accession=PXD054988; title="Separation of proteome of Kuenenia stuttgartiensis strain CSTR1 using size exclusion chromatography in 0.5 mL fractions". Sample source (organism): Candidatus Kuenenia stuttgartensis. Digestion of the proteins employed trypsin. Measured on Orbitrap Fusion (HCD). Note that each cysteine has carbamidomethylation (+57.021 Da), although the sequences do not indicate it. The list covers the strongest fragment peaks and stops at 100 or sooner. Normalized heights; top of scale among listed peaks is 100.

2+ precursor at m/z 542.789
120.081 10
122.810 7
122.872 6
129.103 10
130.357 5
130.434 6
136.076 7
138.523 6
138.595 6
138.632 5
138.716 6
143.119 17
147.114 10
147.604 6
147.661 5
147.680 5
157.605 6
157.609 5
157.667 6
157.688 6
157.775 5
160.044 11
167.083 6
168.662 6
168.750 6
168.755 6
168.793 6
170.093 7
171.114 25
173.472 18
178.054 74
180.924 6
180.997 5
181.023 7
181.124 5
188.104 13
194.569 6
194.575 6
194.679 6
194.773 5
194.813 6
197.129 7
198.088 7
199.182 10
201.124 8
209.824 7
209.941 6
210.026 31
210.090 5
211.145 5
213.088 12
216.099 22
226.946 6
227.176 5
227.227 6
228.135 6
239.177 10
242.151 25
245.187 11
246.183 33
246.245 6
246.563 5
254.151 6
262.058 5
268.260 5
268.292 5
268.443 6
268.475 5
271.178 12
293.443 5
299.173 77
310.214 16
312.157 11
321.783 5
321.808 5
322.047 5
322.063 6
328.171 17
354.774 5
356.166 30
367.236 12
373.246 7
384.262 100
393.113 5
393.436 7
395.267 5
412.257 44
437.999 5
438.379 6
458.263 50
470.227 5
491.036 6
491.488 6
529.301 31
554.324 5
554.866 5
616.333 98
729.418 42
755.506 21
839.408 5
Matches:
1) (-17.03)-QMILSAPDVK: near certain
PTMs: cyclisation to pyroglutamate on the N-terminus
Elemental formula: C48H81N11O15S
Matched intensity: 26%
Bonds covered: 6 of 9
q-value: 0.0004
Species: Kuenenia stuttgartiensis
Precursor neutral mass: 1083.563 Da
Order not shown by the fragments: Q1-I3, P7-D8
Fragment matches:
ion	m/z
y1-H2O	129.103
y1	147.114
y2	246.183
internal PDV	312.157
a3	328.171
b3	356.166
y4	458.263
y5	529.301
y6	616.333
y7	729.418
b8	839.408